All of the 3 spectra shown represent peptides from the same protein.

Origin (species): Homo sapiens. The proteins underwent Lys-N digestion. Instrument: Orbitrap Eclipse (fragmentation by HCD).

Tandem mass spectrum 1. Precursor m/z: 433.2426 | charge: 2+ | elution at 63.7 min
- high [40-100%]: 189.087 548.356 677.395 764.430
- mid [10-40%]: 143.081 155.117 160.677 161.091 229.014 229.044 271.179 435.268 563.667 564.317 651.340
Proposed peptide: TSEFLRI
P(correct): 90%
Alternatives: TSEFLLR [10%]
The fragments do not clearly separate these candidates.
Assignments for the first candidate: 161.09 [a2], 189.09 [b2], 271.18 [y2-NH3], 548.36 [y4], 677.40 [y5], 764.43 [y6]

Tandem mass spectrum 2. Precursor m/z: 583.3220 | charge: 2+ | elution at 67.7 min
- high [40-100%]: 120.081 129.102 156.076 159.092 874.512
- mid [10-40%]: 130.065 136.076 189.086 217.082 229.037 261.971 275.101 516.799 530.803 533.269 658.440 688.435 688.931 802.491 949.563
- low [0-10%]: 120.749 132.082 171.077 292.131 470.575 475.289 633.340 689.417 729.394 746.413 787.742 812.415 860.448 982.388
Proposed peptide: SEFLRIKWS
P(correct): 99%
Assignments: 120.08 [imm. F], 159.09 [imm. W], 189.09 [a2], 217.08 [b2], 292.13 [y2], 475.29 [y7++], 530.80 [b8++], 633.34 [b5], 689.42 [y5], 729.39 [b6-NH3], 746.41 [b6], 802.49 [y6], 874.51 [b7], 949.56 [y7]

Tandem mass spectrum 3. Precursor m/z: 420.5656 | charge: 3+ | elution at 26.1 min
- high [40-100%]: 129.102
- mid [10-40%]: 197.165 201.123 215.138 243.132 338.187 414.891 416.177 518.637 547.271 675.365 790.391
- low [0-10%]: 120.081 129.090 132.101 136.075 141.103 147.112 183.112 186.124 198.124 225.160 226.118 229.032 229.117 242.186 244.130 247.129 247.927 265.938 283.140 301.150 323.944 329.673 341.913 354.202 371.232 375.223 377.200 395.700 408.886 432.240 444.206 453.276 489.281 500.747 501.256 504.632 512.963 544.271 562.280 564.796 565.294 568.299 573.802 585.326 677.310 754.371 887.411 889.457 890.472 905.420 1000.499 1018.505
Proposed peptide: KIEVDKN[+0.9840]GKDL
P(correct): 99%
Assignments: 132.10 [y1], 225.16 [b2-NH3], 229.12 [y2-H2O], 242.19 [b2], 247.13 [y2], 301.15 [KN[+0.9840]G internal], 329.67 [y6-NH3++], 338.19 [y6++], 354.20 [b3-NH3], 371.23 [b3], 375.22 [y3], 395.70 [y7++], 414.89 [precursor-NH3+++], 416.18 [DKN[+0.9840]G internal], 432.24 [y4], 453.28 [b4-NH3], 500.75 [y9-H2O++], 547.27 [y5], 564.80 [b10++], 568.30 [b5-NH3], 585.33 [b5], 675.37 [y6], 790.39 [y7], 889.46 [y8], 1000.50 [y9-H2O], 1018.51 [y9]

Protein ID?
Versican core protein (VCAN, P13611).